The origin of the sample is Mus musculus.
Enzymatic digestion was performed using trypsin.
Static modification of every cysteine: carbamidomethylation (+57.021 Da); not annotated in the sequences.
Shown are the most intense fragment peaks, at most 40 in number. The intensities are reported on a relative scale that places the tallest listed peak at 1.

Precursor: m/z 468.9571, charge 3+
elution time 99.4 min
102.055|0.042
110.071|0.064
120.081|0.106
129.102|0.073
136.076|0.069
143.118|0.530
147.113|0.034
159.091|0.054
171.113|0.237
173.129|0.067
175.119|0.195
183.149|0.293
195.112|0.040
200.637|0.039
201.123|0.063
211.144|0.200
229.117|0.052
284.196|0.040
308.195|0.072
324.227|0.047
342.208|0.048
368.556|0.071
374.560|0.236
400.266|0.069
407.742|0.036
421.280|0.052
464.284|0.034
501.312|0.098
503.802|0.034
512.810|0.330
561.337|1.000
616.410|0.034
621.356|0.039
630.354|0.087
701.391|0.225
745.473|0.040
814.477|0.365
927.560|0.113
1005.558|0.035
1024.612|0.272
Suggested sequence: GIIPPILAETPKR [secure, 99%]
Molecular formula: C65H113N17O17
Calculated mass: 1403.8500 Da
Mass error: -0.4 ppm
Explained intensity: 85%
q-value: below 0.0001
From protein: Mitochondrial 2-oxodicarboxylate carrier (Slc25a21, Q8BZ09)
Protein positions: 74-86
Measured neutral mass: 1403.849 Da
Peak annotations: y1 at 175.119; y3 at 400.266; y3^2+ at 200.637; y4 at 501.312; y5 at 630.354; y6 at 701.391; y7 at 814.477; y7^2+ at 407.742; y8 at 927.560; y8^2+ at 464.284; y9 at 1024.612; y9^2+ at 512.810; y10^2+ at 561.337; y10^3+ at 374.560; b2 at 171.113; b3 at 284.196; y9-18^2+ at 503.802; a2 at 143.118; internal-IP-28 at 183.149; internal-PP at 195.112; internal-IP at 211.144; internal-IPP at 308.195; internal-IIP at 324.227; internal-IIPP at 421.280; internal-PPILAE at 621.356; immonium E at 102.055